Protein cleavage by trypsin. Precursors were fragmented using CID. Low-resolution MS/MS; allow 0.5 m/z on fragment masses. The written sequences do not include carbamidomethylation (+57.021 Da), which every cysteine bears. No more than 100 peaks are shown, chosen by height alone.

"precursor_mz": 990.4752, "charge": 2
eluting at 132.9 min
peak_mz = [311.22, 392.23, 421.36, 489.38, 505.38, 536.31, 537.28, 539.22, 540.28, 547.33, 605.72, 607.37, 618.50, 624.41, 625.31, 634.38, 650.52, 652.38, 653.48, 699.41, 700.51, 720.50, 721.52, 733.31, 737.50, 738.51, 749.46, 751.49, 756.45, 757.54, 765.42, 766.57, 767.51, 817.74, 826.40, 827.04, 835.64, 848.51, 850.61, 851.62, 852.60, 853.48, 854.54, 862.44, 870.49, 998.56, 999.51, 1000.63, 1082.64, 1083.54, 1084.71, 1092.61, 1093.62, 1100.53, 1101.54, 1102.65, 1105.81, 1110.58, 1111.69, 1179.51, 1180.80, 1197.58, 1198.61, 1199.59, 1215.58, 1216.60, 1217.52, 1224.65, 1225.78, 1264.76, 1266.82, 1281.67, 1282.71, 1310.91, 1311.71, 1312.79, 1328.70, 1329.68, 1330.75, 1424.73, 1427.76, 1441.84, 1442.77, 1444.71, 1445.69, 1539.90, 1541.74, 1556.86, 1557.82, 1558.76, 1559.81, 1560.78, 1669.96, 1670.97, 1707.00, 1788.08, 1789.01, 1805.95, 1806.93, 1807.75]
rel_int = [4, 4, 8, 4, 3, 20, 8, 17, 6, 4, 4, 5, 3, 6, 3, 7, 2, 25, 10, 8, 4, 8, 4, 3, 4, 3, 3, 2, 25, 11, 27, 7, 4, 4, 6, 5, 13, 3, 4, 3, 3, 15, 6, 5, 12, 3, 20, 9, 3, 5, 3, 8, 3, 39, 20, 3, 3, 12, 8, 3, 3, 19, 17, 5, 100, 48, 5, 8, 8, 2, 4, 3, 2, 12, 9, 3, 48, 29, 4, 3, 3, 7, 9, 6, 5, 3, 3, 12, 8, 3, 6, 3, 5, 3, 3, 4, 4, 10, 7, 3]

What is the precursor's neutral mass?
From (m/z − 1.00728) × 2 we get 1978.936 Da.

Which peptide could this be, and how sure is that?
FYIDLLDTENGYDFVR (confidence 0.99)

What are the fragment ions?
311.22: b2
421.36: y3
536.31: y4
537.28: y4+i
539.22: b4
540.28: b4+i
624.41: a5
634.38: b5-18
652.38: b5
653.48: b5+i
699.41: y5
700.51: y5+i
737.50: a6
756.45: y6
757.54: y6+i
765.42: b6
766.57: b6+i
835.64: y14^2
853.48: y7-17
854.54: y7-17+i
862.44: b7-18
870.49: y7
999.51: y8
1000.63: y8+i
1083.54: y9-17
1084.71: y9-17+i
1092.61: b9-18
1093.62: b9-18+i
1100.53: y9
1101.54: y9+i
1110.58: b9
1111.69: b9+i
1197.58: y10-18
1198.61: y10-18+i
1215.58: y10
1216.60: y10+i
1224.65: b10
1281.67: b11
1282.71: b11+i
1328.70: y11
1329.68: y11+i
1424.73: y12-17
1427.76: b12-17
1441.84: y12
1444.71: b12
1445.69: b12+i
1541.74: b13-18
1556.86: y13
1557.82: y13+i
1559.81: b13
1560.78: b13+i
1669.96: y14
1670.97: y14+i
1805.95: b15
1806.93: b15+i